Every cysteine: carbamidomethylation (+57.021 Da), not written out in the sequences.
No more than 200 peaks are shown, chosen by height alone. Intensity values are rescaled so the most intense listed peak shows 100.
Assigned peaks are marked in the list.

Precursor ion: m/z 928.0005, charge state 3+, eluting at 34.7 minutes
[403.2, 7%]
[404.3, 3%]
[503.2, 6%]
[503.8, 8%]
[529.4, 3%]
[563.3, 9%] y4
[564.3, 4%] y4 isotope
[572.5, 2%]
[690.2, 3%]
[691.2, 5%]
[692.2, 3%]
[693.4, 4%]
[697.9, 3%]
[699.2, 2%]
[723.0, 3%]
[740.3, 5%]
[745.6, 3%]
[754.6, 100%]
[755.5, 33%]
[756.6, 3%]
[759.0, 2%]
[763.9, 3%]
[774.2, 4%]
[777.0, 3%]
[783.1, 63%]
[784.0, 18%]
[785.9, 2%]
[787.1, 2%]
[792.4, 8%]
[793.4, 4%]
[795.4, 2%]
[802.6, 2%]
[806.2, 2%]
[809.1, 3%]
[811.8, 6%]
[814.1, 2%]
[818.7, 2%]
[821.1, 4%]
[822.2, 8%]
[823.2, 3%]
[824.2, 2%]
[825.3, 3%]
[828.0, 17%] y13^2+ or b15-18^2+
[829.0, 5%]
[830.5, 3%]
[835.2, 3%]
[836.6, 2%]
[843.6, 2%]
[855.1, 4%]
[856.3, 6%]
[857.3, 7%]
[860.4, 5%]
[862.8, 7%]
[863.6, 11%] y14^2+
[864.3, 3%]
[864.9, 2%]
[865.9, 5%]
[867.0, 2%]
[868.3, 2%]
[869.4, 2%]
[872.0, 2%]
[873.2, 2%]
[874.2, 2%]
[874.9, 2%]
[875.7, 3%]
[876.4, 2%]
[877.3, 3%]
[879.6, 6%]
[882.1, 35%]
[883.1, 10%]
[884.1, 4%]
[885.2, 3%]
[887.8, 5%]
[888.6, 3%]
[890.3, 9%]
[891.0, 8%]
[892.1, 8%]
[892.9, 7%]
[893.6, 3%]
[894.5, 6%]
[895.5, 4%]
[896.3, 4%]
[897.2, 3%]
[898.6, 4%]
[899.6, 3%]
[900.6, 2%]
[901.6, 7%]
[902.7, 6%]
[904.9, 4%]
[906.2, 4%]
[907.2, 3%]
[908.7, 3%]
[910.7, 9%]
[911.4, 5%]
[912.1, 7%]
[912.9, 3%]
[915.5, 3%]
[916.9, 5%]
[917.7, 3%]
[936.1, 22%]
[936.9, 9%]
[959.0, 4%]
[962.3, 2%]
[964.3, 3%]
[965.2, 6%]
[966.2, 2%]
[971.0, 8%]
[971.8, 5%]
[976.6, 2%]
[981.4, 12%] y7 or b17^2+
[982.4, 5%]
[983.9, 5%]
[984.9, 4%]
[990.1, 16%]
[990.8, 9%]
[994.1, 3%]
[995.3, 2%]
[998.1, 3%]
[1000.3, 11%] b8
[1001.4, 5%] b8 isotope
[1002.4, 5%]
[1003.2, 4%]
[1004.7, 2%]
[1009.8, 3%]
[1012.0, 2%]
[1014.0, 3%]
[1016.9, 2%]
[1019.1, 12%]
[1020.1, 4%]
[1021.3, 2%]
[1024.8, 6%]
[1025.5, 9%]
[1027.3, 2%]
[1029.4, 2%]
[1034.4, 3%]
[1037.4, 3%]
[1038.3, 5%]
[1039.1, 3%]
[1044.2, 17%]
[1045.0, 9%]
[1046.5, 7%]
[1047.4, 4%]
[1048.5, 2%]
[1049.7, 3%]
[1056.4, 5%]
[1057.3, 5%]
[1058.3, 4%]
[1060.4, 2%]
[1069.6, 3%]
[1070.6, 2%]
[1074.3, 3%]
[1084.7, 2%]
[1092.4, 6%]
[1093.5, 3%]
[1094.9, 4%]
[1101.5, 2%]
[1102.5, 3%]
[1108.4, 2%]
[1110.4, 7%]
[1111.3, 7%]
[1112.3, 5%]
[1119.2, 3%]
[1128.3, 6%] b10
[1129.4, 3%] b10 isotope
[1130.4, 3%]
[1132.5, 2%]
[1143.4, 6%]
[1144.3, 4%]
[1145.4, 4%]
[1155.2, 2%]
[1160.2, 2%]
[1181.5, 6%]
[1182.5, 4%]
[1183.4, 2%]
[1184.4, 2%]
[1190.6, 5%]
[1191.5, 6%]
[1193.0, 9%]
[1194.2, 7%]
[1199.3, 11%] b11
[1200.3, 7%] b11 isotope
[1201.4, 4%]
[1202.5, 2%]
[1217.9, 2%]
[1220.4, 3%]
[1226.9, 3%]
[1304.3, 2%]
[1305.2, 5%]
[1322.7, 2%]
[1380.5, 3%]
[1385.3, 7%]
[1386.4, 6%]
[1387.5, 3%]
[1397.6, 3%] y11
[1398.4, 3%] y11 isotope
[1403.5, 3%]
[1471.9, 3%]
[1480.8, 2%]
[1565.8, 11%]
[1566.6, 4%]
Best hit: M(ox)DACCCSVGAAWGTEECEECPMR
Conf.: confident, 99%
Competing matches: n/a
Elemental formula: C106H164N32O42S7
Mass error: +2.5 ppm
Intensity explained: 9%
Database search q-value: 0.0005
Protein: Fibrillin-1 (FBN1, P35555)
Position in protein: 977-999
Neutral mass: 2780.980 Da
Residues whose order the peaks leave open: M1-V8, G13-E19, C20-R23

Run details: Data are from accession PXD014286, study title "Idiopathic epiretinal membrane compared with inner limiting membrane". The sample comes from Homo sapiens. For digestion, trypsin was used. Mass spectrometer Orbitrap Fusion, fragmentation CID. Fragment masses are of low resolution, good to about 0.5 m/z.